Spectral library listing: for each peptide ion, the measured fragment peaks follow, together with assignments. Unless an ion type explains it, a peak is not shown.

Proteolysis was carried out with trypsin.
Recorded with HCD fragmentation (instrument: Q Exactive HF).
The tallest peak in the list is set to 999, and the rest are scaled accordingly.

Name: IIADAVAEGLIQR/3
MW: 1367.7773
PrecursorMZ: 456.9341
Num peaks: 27
143.117 109 int AV-CO
171.112 104 int AV
173.091 45 int AE-CO
175.118 315 y(1)+
187.070 52 int AD
199.180 347 a(2)+
201.086 131 int AE
208.634 43 y(3)++
227.175 206 b(2)+
242.149 100 int IQ
258.107 315 int ADA
284.196 46 int GLI
286.137 51 int DAV
286.151 49 y(2)-NH3+
300.154 177 int IAD
303.176 414 y(2)+
357.175 196 int ADAV
371.190 270 int IADA
413.238 51 b(4)+
416.260 620 y(3)+
484.275 144 b(5)+
529.345 164 y(4)+
583.344 101 b(6)+
586.365 999 y(5)+
697.395 91 y(6)-H2O+
715.408 381 y(6)+
786.444 411 y(7)+
Reliability: 99%